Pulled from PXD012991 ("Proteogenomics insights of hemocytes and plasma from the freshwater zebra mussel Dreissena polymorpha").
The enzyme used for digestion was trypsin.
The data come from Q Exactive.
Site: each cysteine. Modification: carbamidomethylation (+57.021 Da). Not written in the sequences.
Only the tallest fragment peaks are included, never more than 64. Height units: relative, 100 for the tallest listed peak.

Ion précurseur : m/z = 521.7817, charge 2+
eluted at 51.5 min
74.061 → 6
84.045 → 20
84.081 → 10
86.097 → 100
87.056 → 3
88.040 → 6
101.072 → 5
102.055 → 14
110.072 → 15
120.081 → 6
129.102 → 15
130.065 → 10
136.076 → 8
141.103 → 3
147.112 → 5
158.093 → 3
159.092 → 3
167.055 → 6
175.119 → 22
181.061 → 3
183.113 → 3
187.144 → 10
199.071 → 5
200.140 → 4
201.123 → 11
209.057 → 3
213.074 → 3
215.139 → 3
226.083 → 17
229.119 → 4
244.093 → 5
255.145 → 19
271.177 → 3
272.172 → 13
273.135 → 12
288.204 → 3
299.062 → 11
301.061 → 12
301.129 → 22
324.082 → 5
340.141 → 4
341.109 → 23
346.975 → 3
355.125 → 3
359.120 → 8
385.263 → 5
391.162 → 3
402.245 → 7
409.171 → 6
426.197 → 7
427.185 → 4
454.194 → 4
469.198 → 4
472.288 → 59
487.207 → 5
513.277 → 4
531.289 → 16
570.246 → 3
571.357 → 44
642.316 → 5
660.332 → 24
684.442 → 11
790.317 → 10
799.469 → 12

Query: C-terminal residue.
Arginine (R).

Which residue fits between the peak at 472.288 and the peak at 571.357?
They sit 99.069 apart, and that matches valine (V) (residue mass 99.068).

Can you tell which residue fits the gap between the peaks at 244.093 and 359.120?
They sit 115.027 apart, and that matches aspartate (D) (residue mass 115.027).

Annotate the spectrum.
y1 +R = 175.12; y2 +P = 272.17; y4 +SL = 472.29; y5 +V = 571.36; y6 +L = 684.44; y7 +D = 799.47; b2 +EN = 244.09; b3 +D = 359.12; y1-NH3 = 158.09; y2-NH3 = 255.15; b2-H2O = 226.08; b3-H2O = 341.11; b4-H2O = 454.19; a1 = 102.06; int(SL-H2O) = 183.11; int(SL) = 201.12; int(DL) = 229.12; imm. E-H2O = 84.05; imm. L/I = 86.10; imm. N = 87.06; imm. D = 88.04

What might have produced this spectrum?
ENDLVSLPR (99%)
Likely co-fragmented peptide: HYWTSDIEENIR [z=3] - y2 = 288.20; b2 = 301.13; y3 = 402.25; b3 = 487.21; y4 = 531.29; y5 = 660.33; b6 = 790.32